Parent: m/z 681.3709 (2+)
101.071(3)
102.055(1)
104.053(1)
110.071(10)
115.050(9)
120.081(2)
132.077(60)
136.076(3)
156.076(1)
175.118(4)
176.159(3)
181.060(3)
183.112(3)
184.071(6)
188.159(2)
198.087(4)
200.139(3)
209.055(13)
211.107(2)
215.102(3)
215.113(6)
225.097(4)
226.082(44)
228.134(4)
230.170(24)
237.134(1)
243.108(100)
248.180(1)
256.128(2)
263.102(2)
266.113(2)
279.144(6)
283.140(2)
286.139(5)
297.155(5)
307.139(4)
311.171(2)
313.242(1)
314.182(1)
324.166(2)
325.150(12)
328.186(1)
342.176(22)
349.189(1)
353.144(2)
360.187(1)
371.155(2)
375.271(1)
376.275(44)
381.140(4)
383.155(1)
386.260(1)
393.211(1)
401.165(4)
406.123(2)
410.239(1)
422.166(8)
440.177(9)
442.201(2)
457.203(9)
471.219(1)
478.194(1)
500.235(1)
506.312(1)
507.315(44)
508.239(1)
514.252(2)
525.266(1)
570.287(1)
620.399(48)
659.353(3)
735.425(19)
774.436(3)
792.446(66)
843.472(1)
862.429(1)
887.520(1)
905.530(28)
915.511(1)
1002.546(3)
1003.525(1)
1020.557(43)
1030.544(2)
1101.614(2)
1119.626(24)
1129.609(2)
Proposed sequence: NQVDLGDLMK[+229.1629]
Estimated confidence: 0.99
Not ruled out: -
Mods: a TMT 6/10/11-plex tag on K10
Chemical formula: C55[13C]4H101N14[15N]O19S
Calculated mass: 1360.7223 Da
Error: +3.6 ppm
Intensity explained: 74%
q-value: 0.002
Protein: Laminin subunit beta-1 (NEMVEDRAFT_v1g187372, A7S9X8)
Position in protein: 1353-1362
Identified fragments: 101.071 = immonium Q | 104.053 = immonium M | 200.139 = internal-QV-CO | 215.102 = internal-VD | 215.113 = a2 | 225.097 = b2-H2O | 226.082 = b2-NH3 | 228.134 = internal-QV | 230.170 = tag ion | 243.108 = b2 | 286.139 = internal-DLG | 314.182 = a3 | 324.166 = b3-H2O | 325.150 = b3-NH3 | 328.186 = internal-VDL | 342.176 = b3 | 376.275 = y1 | 401.165 = internal-DLGD | 440.177 = b4-NH3 | 457.203 = b4 | 507.315 = y2 | 570.287 = b5 | 620.399 = y3 | 735.425 = y4 | 774.436 = y5-H2O | 792.446 = y5 | 887.520 = y6-H2O | 905.530 = y6 | 1002.546 = y7-H2O | 1003.525 = y7-NH3 | 1020.557 = y7 | 1101.614 = y8-H2O | 1119.626 = y8

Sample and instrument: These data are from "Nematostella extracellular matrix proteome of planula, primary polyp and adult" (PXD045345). The specimen is from Nematostella vectensis. Sample conditions: material: decellularized mesoglea (extracellular matrix). The digestion used trypsin. For these measurements the instrument was Q Exactive.